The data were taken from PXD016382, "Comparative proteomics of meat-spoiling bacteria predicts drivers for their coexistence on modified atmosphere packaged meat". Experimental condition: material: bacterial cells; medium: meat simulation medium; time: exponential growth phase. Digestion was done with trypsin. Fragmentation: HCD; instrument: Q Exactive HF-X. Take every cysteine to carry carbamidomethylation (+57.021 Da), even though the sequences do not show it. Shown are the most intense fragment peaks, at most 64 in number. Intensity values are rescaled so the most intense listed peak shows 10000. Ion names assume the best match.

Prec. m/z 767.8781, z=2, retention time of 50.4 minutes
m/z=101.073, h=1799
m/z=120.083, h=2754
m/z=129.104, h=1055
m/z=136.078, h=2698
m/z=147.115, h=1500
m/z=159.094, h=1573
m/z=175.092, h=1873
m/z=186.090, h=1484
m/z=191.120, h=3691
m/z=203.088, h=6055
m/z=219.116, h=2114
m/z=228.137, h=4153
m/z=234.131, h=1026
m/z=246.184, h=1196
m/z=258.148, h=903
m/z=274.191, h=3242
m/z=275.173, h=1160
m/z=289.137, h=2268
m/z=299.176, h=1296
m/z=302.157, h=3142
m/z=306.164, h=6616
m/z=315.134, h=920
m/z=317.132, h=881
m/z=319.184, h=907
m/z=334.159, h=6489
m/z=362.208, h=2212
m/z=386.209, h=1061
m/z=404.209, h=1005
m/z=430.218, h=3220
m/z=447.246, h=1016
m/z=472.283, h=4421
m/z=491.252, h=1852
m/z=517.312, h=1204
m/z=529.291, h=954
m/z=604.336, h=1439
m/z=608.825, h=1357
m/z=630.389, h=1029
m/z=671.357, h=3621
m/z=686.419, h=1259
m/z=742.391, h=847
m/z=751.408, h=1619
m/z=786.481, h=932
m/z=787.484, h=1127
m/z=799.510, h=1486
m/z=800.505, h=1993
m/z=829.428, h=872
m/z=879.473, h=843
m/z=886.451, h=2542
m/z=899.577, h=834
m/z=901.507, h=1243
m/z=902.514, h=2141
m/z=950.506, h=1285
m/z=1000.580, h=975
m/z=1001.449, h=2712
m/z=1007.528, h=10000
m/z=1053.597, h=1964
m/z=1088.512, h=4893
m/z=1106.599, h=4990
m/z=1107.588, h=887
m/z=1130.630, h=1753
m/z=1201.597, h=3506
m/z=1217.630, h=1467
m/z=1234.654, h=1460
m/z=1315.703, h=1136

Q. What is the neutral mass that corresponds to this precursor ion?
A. 1533.742 Da, obtained as 2 × (m/z − 1.00728).

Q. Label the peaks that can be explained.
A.
m/z 274.19: y2
m/z 671.36: y6
m/z 742.39: y7
m/z 829.43: y8
m/z 886.45: y9
m/z 1088.51: y11
m/z 1201.60: y12
m/z 334.16: b2
m/z 447.25: b3
m/z 1001.45: b10-NH3
m/z 306.16: a2
m/z 101.07: immonium Q
m/z 120.08: immonium F
m/z 159.09: immonium W

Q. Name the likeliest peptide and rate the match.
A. WFLSN[Deamidated]GSAPGQDVR, very strong

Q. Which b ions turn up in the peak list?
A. b2 and b3.

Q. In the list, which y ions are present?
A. y2, y6, y7, y8, y9, y11 and y12.

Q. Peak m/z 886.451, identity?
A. m/z 886.451 is labelled y9, which refers to the last 9 residues (GSAPGQDVR), charge 1+.

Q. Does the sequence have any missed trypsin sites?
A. Missed sites: 0.